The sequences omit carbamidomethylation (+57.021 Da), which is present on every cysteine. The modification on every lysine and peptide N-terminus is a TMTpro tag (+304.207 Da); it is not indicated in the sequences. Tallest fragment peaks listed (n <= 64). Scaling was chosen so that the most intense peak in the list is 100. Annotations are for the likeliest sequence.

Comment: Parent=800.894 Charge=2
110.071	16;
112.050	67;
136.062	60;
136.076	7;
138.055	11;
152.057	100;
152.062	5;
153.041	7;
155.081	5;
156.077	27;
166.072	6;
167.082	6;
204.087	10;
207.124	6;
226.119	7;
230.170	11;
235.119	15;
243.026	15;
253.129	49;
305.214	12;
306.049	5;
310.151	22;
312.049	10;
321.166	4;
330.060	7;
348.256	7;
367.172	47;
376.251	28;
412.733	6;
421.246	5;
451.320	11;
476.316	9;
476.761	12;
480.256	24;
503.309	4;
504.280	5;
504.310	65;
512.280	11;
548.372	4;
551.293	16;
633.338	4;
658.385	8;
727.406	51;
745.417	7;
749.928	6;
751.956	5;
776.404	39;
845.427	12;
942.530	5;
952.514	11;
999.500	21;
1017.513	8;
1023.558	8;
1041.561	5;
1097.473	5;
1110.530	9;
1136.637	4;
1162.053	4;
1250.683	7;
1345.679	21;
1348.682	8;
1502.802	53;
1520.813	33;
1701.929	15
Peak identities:
ion	m/z
y1	156.077
y2	253.129
y3	310.151
y4	367.172
y5	480.256
y6	551.293
y8	776.404
y11	1097.473
b1	376.251
b2	504.310
b4	658.385
y2-H2O	235.119
y9-H3PO4	845.427
y11-H3PO4	999.500
b5-H3PO4	727.406
b7-H3PO4	952.514
b8-H3PO4	1023.558
b9-H3PO4	1136.637
b11-H3PO4	1250.683
a1	348.256
a2	476.316
int(PG)	155.081
int(QP)	226.119
imm H	110.071
cleaved tag	305.214
Likeliest peptide: AQPGS(+79.97)PQALGGPH (very strong)
Modified residues: phosphorylation on S5
Elemental formula: C60[13C]7H107N18[15N]2O23P
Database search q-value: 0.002
Species: Rattus norvegicus
Observed mass: 1599.773 Da

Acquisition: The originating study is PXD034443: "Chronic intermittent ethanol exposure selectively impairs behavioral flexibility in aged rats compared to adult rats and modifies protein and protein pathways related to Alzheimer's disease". organism=Rattus norvegicus. Experimental condition: material: hippocampus; time: young adult (8 weeks old at start); extract: phosphopeptide enrichment; tmt mix: ethanol gavage and water gavage rats; fraction: 10. The digesting enzyme was trypsin. Instrument for these spectra: Q Exactive HF.